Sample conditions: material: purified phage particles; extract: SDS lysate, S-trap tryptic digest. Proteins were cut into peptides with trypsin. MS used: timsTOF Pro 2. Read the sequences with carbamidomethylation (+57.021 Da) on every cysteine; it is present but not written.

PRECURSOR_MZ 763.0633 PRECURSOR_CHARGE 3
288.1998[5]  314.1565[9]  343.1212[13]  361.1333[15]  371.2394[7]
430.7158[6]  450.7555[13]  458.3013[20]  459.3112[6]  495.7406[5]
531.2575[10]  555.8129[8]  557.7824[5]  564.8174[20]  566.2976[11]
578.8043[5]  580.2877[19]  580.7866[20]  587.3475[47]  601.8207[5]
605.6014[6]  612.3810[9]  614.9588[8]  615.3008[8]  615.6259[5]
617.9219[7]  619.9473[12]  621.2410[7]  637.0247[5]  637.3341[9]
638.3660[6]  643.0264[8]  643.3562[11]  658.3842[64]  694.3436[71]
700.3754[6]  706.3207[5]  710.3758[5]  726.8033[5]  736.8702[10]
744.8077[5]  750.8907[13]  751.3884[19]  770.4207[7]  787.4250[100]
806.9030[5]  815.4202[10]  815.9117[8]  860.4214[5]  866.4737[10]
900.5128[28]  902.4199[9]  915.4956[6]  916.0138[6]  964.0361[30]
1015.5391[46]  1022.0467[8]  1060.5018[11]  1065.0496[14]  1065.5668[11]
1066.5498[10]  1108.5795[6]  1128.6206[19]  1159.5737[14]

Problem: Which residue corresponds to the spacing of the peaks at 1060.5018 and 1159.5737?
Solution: The gap is 99.0719, which matches valine (V), residue mass 99.0684.

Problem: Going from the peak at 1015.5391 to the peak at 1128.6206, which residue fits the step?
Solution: The gap is 113.0815, which matches leucine or isoleucine (L/I), residue mass 113.0841.

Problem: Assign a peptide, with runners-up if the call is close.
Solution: ASSDPVFRAEVIDIEAEAVLR 0.99

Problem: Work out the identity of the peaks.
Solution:
mz,ion
288.1998,y2
343.1212,b4-H2O
361.1333,b4
430.7158,b8++
450.7555,y8++
458.3013,y4
555.8129,y10-H2O++
564.8174,y10++
580.2877,b11++
580.7866,b11++ iso1
587.3475,y5
658.3842,y6
694.3436,b13++
700.3754,internal PVFRAE
710.3758,y19+++
750.8907,b14++
751.3884,b14++ iso1
787.4250,y7
806.9030,b15-NH3++
815.4202,b15++
860.4214,b8
900.5128,y8
915.4956,y16++
964.0361,y17++
1015.5391,y9
1060.5018,b10
1065.0496,y19++
1108.5795,y20++
1128.6206,y10
1159.5737,b11